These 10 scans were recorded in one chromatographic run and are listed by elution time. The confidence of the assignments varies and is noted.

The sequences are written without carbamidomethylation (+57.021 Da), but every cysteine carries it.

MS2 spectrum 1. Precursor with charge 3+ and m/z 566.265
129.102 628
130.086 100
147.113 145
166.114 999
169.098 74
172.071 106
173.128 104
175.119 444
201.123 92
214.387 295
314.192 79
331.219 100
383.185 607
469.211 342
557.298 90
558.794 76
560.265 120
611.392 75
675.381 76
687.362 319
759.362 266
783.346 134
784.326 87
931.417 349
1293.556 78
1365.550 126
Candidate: ISTGREDGDSTMDRR picked at isotope +1
Certainty: probable, 90%
Organism: Dreissena polymorpha
Ion assignments: y2^2 = 166.114; a2 = 173.128; y1 = 175.119; b2 = 201.123; y2-NH3 = 314.192; y2 = 331.219; y6^2 = 383.185; y8^2 = 469.211; y4-NH3 = 560.265; b7 = 759.362; b9 = 931.417; b13 = 1365.550

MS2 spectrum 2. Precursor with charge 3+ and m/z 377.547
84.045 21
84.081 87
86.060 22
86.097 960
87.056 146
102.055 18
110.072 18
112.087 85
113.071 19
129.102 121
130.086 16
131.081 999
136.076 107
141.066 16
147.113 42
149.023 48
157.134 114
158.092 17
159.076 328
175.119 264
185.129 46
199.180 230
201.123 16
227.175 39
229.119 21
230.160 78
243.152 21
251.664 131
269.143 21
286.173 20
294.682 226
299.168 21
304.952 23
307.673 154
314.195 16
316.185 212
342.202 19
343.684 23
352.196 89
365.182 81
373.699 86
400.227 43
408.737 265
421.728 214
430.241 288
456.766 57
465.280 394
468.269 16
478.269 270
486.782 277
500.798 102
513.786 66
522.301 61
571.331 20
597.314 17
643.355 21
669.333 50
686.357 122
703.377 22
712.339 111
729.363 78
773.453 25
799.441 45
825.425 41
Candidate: [Carbamyl]-SALLDEKRR
Certainty: unlikely, 25%
Alternative assignments: SALLDEK[Carbamyl]RR, unlikely, 20%; anything else, possible, 55%
Ion assignments for the first candidate: imm E-H2O = 84.045; imm K-NH3 = 84.081; imm L/I = 86.097; imm E = 102.055; imm R-NH3 = 112.087; y1-NH3 = 158.092; y1 = 175.119; y3^2 = 230.160; y4-NH3^2 = 286.173; y4^2 = 294.682; y2-NH3 = 314.195; LLD internal = 342.202; y5-NH3^2 = 343.684; y5^2 = 352.196; y6-NH3^2 = 400.227; y6^2 = 408.737; y7-NH3^2 = 456.766; y7^2 = 465.280; y8^2 = 500.798; y4-NH3 = 571.331; y5-NH3 = 686.357; y6-NH3 = 799.441

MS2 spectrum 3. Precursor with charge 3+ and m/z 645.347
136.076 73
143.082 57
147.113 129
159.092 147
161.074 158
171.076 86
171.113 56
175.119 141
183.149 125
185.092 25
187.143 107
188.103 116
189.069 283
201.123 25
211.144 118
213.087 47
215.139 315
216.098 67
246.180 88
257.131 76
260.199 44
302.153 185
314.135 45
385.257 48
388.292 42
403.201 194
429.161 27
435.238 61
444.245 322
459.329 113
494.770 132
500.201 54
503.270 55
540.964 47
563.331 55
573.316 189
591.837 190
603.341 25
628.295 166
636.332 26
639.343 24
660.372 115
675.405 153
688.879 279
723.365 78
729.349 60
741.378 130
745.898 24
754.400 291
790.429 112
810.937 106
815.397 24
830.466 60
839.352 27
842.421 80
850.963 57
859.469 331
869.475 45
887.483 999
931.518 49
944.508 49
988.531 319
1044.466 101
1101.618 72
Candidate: NTPLMGHGGLSAGAQRPLR picked at isotope +1
Certainty: confident, 99%
Ion assignments: y1 = 175.119; a2 = 188.103; b2 = 216.098; LMG internal = 302.153; y3 = 385.257; y16^3 = 540.964; y11^2 = 563.331; y17^3 = 573.316; y12^2 = 591.837; prec-NH3^3 = 639.343; y13^2 = 660.372; y14^2 = 688.879; y15-NH3^2 = 745.898; y15^2 = 754.400; y16^2 = 810.937; y17-NH3^2 = 850.963; y17^2 = 859.469

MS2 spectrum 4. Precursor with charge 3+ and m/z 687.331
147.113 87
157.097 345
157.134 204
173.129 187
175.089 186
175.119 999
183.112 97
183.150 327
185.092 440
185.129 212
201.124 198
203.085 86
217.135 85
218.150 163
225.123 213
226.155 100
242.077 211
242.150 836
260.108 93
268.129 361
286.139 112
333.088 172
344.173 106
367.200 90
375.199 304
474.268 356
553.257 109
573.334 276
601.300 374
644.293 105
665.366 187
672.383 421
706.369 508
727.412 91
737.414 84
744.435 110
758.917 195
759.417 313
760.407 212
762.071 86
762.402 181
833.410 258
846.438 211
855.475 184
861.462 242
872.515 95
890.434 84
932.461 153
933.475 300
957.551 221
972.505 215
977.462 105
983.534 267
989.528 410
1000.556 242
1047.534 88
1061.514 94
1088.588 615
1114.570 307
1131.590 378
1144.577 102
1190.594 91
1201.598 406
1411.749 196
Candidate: MADCGIPIGPNSSSPANSKR picked at isotope +1
Certainty: confident, 99%
Ion assignments: a2 = 175.089; y1 = 175.119; b2 = 203.085; DCG internal = 333.088; y12^2 = 601.300; y6 = 672.383; y14^2 = 706.369; y7 = 759.417; y8 = 846.438; y9 = 933.475; y10 = 1047.534; y11 = 1144.577; y12 = 1201.598; y14 = 1411.749

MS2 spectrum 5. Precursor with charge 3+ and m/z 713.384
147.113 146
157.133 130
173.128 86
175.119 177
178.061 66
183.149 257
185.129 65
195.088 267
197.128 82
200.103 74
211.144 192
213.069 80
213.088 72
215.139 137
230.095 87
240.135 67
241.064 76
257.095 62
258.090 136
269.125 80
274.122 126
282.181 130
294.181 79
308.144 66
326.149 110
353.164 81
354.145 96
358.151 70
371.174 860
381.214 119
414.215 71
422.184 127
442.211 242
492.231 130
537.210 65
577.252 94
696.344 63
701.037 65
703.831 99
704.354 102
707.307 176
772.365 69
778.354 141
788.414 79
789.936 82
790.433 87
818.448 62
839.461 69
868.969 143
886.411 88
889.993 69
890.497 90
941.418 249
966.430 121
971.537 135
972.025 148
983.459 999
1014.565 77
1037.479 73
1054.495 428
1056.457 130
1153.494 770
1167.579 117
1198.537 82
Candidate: GHYTVGKEHIDQVLDRIR picked at isotope +2
Certainty: probable, 90%
Organism: Dreissena polymorpha
Ion assignments: y1 = 175.119; b2 = 195.088; b6^2 = 308.144; b3 = 358.151; y13^2 = 789.936; y13^2 isotope = 790.433; y14^2 = 839.461; y15^2 = 889.993; y15^2 isotope = 890.497; y16^2 = 971.537; y8 = 1014.565

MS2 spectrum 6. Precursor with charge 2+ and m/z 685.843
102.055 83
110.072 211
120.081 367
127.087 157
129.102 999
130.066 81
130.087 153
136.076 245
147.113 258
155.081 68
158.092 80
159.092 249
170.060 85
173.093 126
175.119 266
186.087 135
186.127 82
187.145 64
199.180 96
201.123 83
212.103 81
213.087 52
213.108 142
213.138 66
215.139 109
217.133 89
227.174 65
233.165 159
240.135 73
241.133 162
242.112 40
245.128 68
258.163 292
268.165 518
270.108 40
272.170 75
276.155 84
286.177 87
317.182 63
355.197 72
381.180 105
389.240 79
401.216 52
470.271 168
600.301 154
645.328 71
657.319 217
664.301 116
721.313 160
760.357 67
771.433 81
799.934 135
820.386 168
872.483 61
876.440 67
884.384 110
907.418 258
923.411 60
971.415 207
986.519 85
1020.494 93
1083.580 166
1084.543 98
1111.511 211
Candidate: ATLLSYGPADSM[Oxidation]K picked at isotope +1
Certainty: confident, 99%
Organism: Dreissena polymorpha
Ion assignments: y1-H2O = 129.102; y1-NH3 = 130.087; imm Y = 136.076; y1 = 147.113; b2-H2O = 155.081; b2 = 173.093; b3-H2O = 268.165; b3 = 286.177; y3-CH4SO = 317.182; y3 = 381.180; y6-CH4SO = 600.301; y7-CH4SO = 657.319; y6 = 664.301; y7 = 721.313; y8-CH4SO = 820.386; y8 = 884.384; y9-CH4SO = 907.418; y9 = 971.415

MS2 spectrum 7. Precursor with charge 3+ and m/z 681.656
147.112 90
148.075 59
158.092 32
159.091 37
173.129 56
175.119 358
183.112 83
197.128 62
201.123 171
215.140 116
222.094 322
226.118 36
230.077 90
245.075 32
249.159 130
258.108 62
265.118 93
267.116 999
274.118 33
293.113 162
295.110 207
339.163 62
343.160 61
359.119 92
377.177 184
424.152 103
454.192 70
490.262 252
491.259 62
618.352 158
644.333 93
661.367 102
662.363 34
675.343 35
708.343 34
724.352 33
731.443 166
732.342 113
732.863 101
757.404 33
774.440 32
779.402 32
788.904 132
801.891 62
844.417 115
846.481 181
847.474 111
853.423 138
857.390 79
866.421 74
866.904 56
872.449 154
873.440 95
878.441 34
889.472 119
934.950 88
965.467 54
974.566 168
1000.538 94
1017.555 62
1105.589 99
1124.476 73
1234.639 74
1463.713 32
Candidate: none found

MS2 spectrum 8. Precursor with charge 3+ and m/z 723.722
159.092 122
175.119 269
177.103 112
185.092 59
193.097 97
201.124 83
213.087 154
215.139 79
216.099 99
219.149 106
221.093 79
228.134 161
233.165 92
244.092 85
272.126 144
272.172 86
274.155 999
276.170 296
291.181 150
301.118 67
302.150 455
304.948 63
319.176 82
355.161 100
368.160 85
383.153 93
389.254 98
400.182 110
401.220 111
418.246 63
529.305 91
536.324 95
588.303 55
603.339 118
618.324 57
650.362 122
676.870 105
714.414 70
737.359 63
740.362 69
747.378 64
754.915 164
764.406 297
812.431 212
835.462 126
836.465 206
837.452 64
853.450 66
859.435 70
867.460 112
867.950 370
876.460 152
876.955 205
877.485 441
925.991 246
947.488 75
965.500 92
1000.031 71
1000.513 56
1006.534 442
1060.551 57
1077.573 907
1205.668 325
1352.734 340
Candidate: K[Carbamyl]FVQDGVFKAELNNFLTR
Certainty: probable, 85%
Alternative assignments: anything else, unlikely, 15%
Organism: Dreissena polymorpha
Ion assignments: y1 = 175.119; LT internal = 215.139; QD-CO internal = 216.099; VQ internal = 228.134; QD internal = 244.092; DGV internal = 272.126; y2 = 276.170; a2 = 291.181; b2-NH3 = 302.150; b2 = 319.176; y3 = 389.254; VQDG internal = 400.182; b3-NH3 = 401.220; b3 = 418.246; y4 = 536.324; y10^2 = 603.339; y5 = 650.362; y11^2 = 676.870; y6-NH3 = 747.378; y13^2 = 754.915; y6 = 764.406; y14^2 = 812.431; y15-H2O^2 = 867.460; y15-NH3^2 = 867.950; y15^2 = 876.460; y15^2 isotope = 876.955; y7 = 877.485; y16^2 = 925.991; b16^2 = 947.488; y8 = 1006.534; y9-NH3 = 1060.551; y9 = 1077.573; y10 = 1205.668; y11 = 1352.734

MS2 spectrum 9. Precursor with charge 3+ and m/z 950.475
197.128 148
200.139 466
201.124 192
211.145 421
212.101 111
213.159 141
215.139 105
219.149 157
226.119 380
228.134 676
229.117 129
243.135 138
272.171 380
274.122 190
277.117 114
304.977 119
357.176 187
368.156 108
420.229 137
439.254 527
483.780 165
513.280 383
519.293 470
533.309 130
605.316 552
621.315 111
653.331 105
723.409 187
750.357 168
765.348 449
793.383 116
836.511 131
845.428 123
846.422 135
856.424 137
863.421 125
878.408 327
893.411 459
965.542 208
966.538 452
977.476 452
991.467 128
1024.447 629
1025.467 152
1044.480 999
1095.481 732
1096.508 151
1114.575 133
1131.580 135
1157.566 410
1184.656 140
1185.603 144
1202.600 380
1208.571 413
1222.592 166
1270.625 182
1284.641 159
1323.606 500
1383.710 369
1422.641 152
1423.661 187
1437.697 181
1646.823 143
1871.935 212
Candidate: NLEAANQHVPQPLLDLAMQCPWFR picked at isotope +1
Certainty: confident, 99%
Organism: Dreissena polymorpha
Ion assignments: a2 = 200.139; b2 = 228.134; b3 = 357.176; PLLD internal = 439.254; y4 = 605.316; y5 = 765.348; b8 = 878.408; y6 = 893.411; b9 = 977.476; y7 = 1024.447; y8 = 1095.481; b11 = 1202.600; y9 = 1208.571; y10 = 1323.606; y13 = 1646.823; y15 = 1871.935

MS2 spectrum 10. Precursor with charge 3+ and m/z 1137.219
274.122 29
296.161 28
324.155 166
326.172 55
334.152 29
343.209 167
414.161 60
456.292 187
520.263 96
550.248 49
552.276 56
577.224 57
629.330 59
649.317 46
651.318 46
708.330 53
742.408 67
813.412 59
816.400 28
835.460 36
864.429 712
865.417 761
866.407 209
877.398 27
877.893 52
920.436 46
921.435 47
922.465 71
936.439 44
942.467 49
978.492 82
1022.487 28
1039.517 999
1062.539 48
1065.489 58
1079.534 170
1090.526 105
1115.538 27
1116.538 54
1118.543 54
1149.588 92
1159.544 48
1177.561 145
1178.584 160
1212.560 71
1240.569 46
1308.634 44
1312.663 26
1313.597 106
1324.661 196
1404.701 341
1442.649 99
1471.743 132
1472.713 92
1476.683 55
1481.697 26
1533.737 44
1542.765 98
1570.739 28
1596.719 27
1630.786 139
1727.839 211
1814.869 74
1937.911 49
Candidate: IDGIRDFSWSPSDNYLAFWVPEQNDIPAR picked at isotope +1
Certainty: probable, 90%
Organism: Dreissena polymorpha
Ion assignments: VPE internal = 326.172; y3 = 343.209; PSDN internal = 414.161; y4 = 456.292; y9^2 = 520.263; PSDNY internal = 577.224; y7 = 813.412; b15^2 = 877.398; b15^2 isotope = 877.893; y8 = 942.467; y9-NH3 = 1022.487; y9 = 1039.517; a9 = 1062.539; b9 = 1090.526; y19^2 = 1116.538; b10-H2O = 1159.544; b10 = 1177.561; y11 = 1324.661; y12 = 1471.743; b13 = 1476.683; b26^2 = 1533.737; y13 = 1542.765; b17 = 1937.911

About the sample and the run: Species sampled: Dreissena polymorpha. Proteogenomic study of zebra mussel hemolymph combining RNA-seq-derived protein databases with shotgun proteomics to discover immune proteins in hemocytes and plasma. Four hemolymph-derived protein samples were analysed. Protein cleavage by trypsin. Data were collected on Q Exactive.